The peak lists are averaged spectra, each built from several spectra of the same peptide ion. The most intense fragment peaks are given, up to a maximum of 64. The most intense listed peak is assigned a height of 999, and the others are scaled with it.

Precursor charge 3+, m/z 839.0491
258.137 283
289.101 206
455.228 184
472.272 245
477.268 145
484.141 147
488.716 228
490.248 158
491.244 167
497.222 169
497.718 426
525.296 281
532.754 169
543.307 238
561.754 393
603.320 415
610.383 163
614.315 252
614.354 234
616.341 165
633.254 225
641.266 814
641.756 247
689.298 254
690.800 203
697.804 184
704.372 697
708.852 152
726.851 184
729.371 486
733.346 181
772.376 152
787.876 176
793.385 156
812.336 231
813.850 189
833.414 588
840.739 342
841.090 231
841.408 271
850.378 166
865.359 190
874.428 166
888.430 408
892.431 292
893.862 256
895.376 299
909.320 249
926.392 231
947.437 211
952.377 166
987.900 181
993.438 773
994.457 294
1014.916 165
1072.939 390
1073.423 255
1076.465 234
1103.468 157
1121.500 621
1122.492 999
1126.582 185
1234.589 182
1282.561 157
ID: SGLLTAADYNN[+0.9840]LC[+57.0215]QC[+57.0215]ETLDDIK, medium; or SGLLTAADYN[+0.9840]NLC[+57.0215]QC[+57.0215]ETLDDIK, very low
Annotation under the best match: 258.137 = b_3, 472.272 = b_5, 488.716 = y_8-NH3²⁺, 490.248 = y_4, 497.222 = y_8²⁺, 525.296 = b_6-H2O, 543.307 = b_6, 603.320 = y_5, 614.354 = b_7, 641.266 = y_10²⁺, 689.298 = y_11-NH3²⁺, 697.804 = y_11²⁺, 704.372 = y_6, 729.371 = b_8, 812.336 = y_13²⁺, 833.414 = y_7, 874.428 = b_9-H2O, 892.431 = b_9, 893.862 = y_14²⁺, 993.438 = y_8, 994.457 = y_8 iso1, 1072.939 = y_18²⁺, 1073.423 = y_18²⁺ iso1, 1103.468 = b_11-H2O, 1121.500 = b_11, 1234.589 = b_12

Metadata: The sample was prepared from Zea mays. Precursors were fragmented using CID.